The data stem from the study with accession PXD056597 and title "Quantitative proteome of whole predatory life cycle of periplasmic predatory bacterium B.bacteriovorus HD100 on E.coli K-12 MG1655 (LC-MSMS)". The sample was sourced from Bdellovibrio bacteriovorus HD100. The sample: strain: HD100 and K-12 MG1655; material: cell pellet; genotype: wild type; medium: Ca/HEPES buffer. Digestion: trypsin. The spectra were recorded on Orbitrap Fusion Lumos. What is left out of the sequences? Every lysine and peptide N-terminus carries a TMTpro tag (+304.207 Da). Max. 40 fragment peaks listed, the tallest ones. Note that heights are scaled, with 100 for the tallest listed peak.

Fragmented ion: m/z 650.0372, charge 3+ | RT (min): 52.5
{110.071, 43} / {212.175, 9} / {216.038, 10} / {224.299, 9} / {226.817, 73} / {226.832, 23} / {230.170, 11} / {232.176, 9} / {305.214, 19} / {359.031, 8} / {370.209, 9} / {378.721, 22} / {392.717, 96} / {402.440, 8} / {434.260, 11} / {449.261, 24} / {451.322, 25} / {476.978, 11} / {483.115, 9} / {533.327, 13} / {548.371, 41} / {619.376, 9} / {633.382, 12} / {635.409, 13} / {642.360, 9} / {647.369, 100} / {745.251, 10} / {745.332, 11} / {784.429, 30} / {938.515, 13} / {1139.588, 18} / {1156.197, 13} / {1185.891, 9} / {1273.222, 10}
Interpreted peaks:
m/z 451.32: y1 +K
m/z 548.37: y2 +P
m/z 635.41: y3 +S
m/z 938.52: y6 +TDS
m/z 434.26: b1 +E
m/z 533.33: b2 +V
m/z 647.37: b3 +N
m/z 784.43: b4 +H
m/z 392.72: b4++
m/z 449.26: b5++ +I
m/z 619.38: a3
m/z 110.07: Imm-H
m/z 305.21: whole tag
Peptide matches:
#1 EVNHIITDSSPK (confident, 99%)
Modified residues: only the fixed ones | Calculated monoisotopic mass: 1947.0922 Da | Bonds covered: 9 of 11 | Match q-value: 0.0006 | Source protein: Long-chain fatty-acid-CoA ligase (Bd0279, Q6MR22) | Neutral mass: 1947.090 Da | Order taken from the database: T7-S9